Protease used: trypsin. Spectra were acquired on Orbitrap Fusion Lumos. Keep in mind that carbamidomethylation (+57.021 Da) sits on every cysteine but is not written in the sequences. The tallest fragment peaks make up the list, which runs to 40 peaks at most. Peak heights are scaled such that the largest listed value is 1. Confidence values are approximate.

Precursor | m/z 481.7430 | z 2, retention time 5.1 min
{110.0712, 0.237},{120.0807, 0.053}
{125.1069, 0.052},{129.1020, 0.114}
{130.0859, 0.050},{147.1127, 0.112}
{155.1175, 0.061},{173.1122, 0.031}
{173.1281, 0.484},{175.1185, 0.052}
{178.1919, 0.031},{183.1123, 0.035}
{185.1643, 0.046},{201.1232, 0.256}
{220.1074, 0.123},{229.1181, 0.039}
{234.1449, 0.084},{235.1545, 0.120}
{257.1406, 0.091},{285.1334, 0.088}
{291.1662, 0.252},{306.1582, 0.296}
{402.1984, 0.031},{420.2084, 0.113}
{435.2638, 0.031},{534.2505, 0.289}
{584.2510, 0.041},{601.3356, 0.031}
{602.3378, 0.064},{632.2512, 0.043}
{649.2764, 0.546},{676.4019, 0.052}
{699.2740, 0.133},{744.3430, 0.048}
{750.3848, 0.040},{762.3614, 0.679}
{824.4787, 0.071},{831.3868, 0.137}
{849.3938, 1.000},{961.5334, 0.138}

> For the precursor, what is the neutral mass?
The expression (m/z − 1.00728) × 2 evaluates to 961.471 Da.

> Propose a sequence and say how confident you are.
1) LSLDNEGSK [0.99]

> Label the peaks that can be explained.
129.1020: y1-H2O, 130.0859: y1-NH3, 147.1127: y1, 173.1281: a2, 183.1123: b2-H2O, 201.1232: b2, 229.1181: LD internal, 234.1449: y2, 291.1662: y3, 402.1984: y4-H2O, 420.2084: y4, 534.2505: y5, 632.2512: y6-NH3, 649.2764: y6, 762.3614: y7, 831.3868: y8-H2O, 849.3938: y8

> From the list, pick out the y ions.
y1, y2, y3, y4, y5, y6, y7 and y8.

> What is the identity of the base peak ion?
m/z 849.3938 is assigned as y8, that is, the last 8 residues (SLDNEGSK), charge 1+.